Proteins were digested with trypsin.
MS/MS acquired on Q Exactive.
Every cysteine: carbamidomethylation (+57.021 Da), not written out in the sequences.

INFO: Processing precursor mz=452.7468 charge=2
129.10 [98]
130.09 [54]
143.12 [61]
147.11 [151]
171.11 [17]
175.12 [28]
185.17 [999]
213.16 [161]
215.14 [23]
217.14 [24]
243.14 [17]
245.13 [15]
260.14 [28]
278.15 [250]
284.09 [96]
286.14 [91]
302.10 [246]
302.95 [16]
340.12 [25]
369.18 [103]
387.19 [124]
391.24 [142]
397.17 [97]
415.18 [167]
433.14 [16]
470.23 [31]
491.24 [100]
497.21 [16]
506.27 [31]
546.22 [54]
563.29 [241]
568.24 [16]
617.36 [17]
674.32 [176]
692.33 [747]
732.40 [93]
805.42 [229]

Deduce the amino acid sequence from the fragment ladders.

At charge 2+, a precursor m/z of 452.7468 gives a neutral mass of 903.479 Da.

Start at 19.018 (water plus a proton) and follow the y series from the C-terminus:
y1 147.11: +128.09 = K
y2 278.15: +131.04 = M
y3 391.24: +113.09 = L/I
y4 506.27: +115.03 = D
y5 563.29: +57.02 = G
y6 692.33: +129.04 = E
y7 805.42: +113.09 = L/I
Step from the last y ion to MH+: 99.07 = V

We match the spectrum to VIEGDLMK, calculated mass 903.474 Da. The masses do not tell L from I, so that choice is not read from the ladders.

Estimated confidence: very strong
Explained peaks: 129.10 (y1-H2O+), 130.09 (y1-NH3+), 147.11 (y1+), 185.17 (a2+), 213.16 (b2+), 215.14 (internal IE-CO), 217.14 (internal LM-CO), 243.14 (internal IE), 245.13 (internal LM), 260.14 (y2-H2O+), 278.15 (y2+), 284.09 (internal EGD-H2O), 286.14 (internal GDL), 302.10 (internal EGD), 391.24 (y3+), 415.18 (internal IEGD), 506.27 (y4+), 563.29 (y5+), 674.32 (y6-H2O+), 692.33 (y6+), 805.42 (y7+)